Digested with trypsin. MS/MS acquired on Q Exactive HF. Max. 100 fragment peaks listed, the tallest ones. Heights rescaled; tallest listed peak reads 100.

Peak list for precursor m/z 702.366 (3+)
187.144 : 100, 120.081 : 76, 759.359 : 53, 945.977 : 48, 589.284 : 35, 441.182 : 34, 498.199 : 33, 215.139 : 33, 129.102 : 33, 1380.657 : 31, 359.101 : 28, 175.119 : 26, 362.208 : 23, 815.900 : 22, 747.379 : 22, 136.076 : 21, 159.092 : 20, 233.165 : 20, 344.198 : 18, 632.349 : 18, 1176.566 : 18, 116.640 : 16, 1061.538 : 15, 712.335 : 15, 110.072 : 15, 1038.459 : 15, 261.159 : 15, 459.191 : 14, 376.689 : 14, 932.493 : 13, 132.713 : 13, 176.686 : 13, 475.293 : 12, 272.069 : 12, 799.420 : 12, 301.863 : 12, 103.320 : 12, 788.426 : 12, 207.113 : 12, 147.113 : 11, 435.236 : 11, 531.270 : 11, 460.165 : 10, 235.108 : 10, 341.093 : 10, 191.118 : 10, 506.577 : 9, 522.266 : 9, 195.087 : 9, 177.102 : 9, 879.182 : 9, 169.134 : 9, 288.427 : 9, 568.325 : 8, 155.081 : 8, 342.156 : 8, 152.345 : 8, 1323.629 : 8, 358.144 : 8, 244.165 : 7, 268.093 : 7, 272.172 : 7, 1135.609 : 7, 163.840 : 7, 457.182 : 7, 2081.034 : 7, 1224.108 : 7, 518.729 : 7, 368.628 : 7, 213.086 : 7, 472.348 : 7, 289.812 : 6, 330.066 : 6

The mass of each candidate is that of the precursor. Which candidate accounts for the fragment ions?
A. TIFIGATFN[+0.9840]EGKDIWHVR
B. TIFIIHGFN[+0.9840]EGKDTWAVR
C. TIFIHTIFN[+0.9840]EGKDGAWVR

The answer is TIFIIHGFN[+0.9840]EGKDTWAVR, option B.

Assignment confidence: very strong, 99%
Peak labels: imm. H 110.07, imm. F 120.08, imm. W 159.09, y1 175.12, a2 187.14, int. HG 195.09, b2 215.14, int. IF-CO 233.17, int. IF 261.16, int. HGF 342.16, b3-H2O 344.20, b3 362.21, int. HGFN[+0.9840] 457.18, b4 475.29, y9-H2O++ 522.27, y9++ 531.27, y5 632.35, y6 747.38, y13++ 759.36, y14++ 815.90, y8 932.49, y16++ 945.98, y9 1061.54, y10 1176.57, y11 1323.63, y12 1380.66